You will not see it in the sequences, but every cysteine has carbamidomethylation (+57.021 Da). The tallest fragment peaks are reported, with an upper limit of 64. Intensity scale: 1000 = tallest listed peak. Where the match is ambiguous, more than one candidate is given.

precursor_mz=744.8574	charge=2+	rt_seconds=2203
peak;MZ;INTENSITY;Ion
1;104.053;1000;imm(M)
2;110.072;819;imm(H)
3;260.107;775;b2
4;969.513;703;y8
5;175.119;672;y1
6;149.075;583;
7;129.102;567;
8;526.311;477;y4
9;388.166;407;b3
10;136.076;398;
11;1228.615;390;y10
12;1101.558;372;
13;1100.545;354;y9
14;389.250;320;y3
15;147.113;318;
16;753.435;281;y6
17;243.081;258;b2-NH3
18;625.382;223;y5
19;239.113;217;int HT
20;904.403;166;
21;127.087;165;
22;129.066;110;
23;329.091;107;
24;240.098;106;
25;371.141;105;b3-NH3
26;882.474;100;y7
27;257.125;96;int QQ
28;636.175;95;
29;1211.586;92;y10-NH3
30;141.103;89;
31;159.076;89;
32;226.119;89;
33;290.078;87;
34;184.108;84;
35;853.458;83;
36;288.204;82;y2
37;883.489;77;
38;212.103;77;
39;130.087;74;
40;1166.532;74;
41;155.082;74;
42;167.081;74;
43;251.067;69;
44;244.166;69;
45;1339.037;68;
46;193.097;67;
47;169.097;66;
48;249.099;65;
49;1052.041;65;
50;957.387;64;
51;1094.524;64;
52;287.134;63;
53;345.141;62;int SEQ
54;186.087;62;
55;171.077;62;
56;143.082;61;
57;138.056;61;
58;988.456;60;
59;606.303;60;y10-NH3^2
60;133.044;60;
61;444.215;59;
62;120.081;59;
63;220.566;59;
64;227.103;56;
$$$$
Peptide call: MQQMSEQVHTLR with an M+1 precursor
Match confidence: strong
Mods: none | Molecular formula: C60H102N20O20S2 | Calculated mass: 1486.7021 Da | Matched intensity: 59% | Bond coverage: 10 of 11 | From protein: Golgin subfamily A member 2 (GOLGA2, Q08379) | Neutral mass: 1487.700 Da (M+1 peak) | Stretches of unproven order: M1-Q2

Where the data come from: Sample origin: Homo sapiens. Conditions of this sample: material: colon mucosa biopsy; clinical group: rheumatoid arthritis, gastrointestinal healthy; method: label-free LC-MS/MS, Q Exactive Plus, positive DDA. Enzyme used for proteolysis: trypsin. MS2 fragmentation method: HCD.